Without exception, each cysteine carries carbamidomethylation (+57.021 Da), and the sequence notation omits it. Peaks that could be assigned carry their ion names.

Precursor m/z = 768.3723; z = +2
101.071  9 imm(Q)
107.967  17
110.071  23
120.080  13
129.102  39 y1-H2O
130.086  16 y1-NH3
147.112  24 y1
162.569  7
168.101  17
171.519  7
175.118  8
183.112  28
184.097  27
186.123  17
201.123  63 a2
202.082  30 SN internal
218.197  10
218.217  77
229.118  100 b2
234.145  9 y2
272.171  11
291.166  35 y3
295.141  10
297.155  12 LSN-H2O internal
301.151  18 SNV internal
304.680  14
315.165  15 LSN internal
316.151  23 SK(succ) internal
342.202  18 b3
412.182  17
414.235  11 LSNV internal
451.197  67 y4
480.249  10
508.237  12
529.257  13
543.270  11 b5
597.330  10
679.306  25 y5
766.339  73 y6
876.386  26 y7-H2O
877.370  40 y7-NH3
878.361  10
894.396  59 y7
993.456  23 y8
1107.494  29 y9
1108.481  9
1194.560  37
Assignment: LDLSNVQSK(succ)CGSK, near certain, 99%
PTMs: succinylation on K9
Molecular formula: C62H106N18O25S
Calculated mass: 1534.7297 Da
Precursor mass error: +0.2 ppm
Bond coverage: 11 of 12
Stretches of unproven order: L1-D2

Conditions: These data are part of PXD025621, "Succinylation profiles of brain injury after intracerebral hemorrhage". Sample species: Mus musculus. Digestion enzyme: trypsin. Fragment spectra were generated by HCD and measured on Q Exactive HF.